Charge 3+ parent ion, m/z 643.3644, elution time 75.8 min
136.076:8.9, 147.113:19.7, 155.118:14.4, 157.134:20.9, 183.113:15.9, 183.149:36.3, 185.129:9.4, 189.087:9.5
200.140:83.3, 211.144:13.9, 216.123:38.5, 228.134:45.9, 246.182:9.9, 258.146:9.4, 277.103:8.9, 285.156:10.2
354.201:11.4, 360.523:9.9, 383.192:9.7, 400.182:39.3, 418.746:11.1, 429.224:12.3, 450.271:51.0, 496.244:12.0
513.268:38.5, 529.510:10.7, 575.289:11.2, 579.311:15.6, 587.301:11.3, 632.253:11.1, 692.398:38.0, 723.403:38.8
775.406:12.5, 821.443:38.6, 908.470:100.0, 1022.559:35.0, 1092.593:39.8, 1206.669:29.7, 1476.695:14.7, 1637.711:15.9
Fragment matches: 147.113: y1 | 157.134: internal-LA-28 | 183.149: internal-IP-28 | 185.129: internal-LA | 200.140: a2 | 211.144: internal-IP | 228.134: b2 | 246.182: y2 | 285.156: b3 | 383.192: internal-GDIP | 400.182: b4 | 450.271: y4 | 496.244: b5-17 | 513.268: b5 | 579.311: y5 | 692.398: y6 | 723.403: b7 | 821.443: y7 | 908.470: y8 | 1092.593: y10
Candidate sequences:
#1 NLGDIPILALSELEGFVK (very strong)
Monoisotopic mass: 1927.0666 Da
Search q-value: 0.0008
Neutral mass: 1927.071 Da
Residues whose order the peaks leave open: N1-L2, P6-I7, A9-L10, G15-F16

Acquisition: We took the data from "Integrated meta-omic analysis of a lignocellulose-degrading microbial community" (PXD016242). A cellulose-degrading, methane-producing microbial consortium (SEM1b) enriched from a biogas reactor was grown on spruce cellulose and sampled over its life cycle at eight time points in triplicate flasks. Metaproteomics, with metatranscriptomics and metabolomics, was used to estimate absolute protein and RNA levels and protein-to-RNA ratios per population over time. The sample: organism: SEM1b microbial consortium (Ruminiclostridium thermocellum, Coprothermobacter proteolyticus, Methanothermobacter thermautotrophicus and others); material: cells from culture; medium: spruce cellulose medium; time: 13 h. Proteins were cut into peptides with trypsin. Instrument: Q Exactive; fragmentation: HCD.